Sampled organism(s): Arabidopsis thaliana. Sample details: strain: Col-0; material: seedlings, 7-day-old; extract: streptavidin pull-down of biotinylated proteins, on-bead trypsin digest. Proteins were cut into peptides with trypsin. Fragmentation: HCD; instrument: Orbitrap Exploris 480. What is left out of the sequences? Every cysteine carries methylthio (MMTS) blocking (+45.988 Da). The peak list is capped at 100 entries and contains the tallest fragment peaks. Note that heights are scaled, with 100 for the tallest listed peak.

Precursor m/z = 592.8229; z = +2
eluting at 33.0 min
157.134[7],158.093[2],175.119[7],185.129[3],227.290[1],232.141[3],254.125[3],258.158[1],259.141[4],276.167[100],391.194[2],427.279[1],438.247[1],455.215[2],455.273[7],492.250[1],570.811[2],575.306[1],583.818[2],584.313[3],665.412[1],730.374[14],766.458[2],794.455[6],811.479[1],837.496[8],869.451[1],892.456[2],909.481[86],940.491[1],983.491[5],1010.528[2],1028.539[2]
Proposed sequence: ALNRPLEDTR (99%)
Molecular formula: C49H85N17O17 | Intensity explained: 92% | Bonds covered: 6 of 9 | Precursor neutral mass: 1183.631 Da | Specificity: one end was not made by the enzyme | Residues whose order the peaks leave open: A1-L2, N3-R4, P5-L6
Ion assignments: a2 157.134, y1-NH3 158.093, y1 175.119, b2 185.129, y2-H2O 258.158, y2-NH3 259.141, y2 276.167, y3 391.194, a4 427.279, b4-NH3 438.247, int PLED 455.215, b4 455.273, y8-NH3²⁺ 492.250, prec-H2O²⁺ 583.818, prec-NH3²⁺ 584.313, b6 665.412, y6 730.374, a7 766.458, b7 794.455, y7-NH3 869.451, b8-NH3 892.456, b8 909.481, y8-NH3 983.491, b9 1010.528